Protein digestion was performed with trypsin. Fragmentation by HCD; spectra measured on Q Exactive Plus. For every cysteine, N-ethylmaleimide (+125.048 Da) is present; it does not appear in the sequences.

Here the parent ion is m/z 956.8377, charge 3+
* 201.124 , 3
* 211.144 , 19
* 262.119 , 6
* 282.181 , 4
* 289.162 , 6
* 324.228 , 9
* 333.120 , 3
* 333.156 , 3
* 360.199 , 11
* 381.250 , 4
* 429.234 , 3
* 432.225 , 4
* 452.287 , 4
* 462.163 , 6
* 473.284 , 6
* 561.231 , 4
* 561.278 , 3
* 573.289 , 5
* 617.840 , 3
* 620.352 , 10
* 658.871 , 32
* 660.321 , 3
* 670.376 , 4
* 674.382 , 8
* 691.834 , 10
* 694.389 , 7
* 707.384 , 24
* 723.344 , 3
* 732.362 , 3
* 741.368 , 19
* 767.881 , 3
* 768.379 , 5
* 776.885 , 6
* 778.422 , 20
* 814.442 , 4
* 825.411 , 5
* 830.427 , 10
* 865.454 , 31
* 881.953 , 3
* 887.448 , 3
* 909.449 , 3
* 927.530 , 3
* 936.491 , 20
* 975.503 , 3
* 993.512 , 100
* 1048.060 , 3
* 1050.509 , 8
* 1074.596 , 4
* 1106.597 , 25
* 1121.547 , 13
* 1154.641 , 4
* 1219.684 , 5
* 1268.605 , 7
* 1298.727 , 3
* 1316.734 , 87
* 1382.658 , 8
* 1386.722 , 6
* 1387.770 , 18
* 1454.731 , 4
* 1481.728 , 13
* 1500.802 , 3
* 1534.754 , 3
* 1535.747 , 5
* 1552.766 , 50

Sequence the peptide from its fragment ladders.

A neutral mass of 2867.491 Da follows from the precursor at m/z 956.8377 with charge 3+.

From a start of water plus a proton (19.018), the y ions read from the C-terminal end:
y2 289.162: +270.144 = a gap (could be N + R, in either order)
y3 360.199: +71.037 = A
y4 473.284: +113.085 = L/I
y5 620.352: +147.068 = F
y6 707.384: +87.032 = S
y7 778.422: +71.038 = A
y8 865.454: +87.032 = S
y9 936.491: +71.037 = A
y10 993.512: +57.021 = G
y11 1106.597: +113.085 = L/I
y12 1219.684: +113.087 = L/I
y13 1316.734: +97.050 = P
y14 1387.770: +71.036 = A
From the final y ion to the full peptide (MH+): 1480.73 = a stretch that the mass alone does not identify

b ladder, starting at 1.007 for a proton, read from the N-terminus:
b? 573.289: +572.282 = a stretch that the mass alone does not identify
b? 660.321: +87.032 = S
b? 830.427: +170.106 = a gap (could be A + V, or G + L/I, in either order)
b? 887.448: +57.021 = G
b? 1050.509: +163.061 = Y
b? 1121.547: +71.038 = A
b? 1382.658: +261.111 = a gap (could be F + N, in either order)
b? 1481.728: +99.070 = V
b? 1552.766: +71.038 = A

So far the sequence reads <gap 572.282>S<gap 170.106>GYA<gap 261.111>VAPLLGASASFLA<gap 270.144>, with masses in place of the unread parts. Read L as L or I.

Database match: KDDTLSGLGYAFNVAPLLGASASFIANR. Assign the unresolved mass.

572.282 = KDDTL (calculated 572.281)
170.106 = GL (calculated 170.106)
261.111 = FN (calculated 261.111)
270.144 = NR (calculated 270.144)
Its calculated mass is 2867.482 Da, and the precursor gives 2867.491.

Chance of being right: 99%
Assigned peaks: 993.51: y10 | 1316.73: y13 | 1552.77: b15 | 658.87: y13²⁺ | 865.45: y8 | 1106.60: y11 | 707.38: y6 | 778.42: y7 | 936.49: y9 | 211.14: int PL | 741.37: b14²⁺ | 1387.77: y14 | 1481.73: b14 | 1121.55: b11 | 360.20: y3 | 830.43: b8 | 691.83: b13²⁺ | 620.35: y5 | 324.23: int PLL | 1382.66: b13 | 1050.51: b10 | 694.39: y14²⁺ | 289.16: y2 | 473.28: y4 | 776.89: b15²⁺ | 262.12: int FN | 573.29: b5 | 1535.75: b15-NH3 | 1219.68: y12 | 768.38: b15-NH3²⁺ | 825.41: b16²⁺ | 452.29: int PLLGA | 381.25: int VAPL | 432.23: int AFNV | 282.18: int APL | 881.95: b17²⁺ | 1534.75: b15-H2O | 561.28: b11²⁺ | 732.36: b14-H2O²⁺ | 201.12: int LS | 660.32: b6 | 887.45: b9 | 767.88: b15-H2O²⁺ | 333.16: int AFN | 1298.73: y13-H2O | 975.50: y10-H2O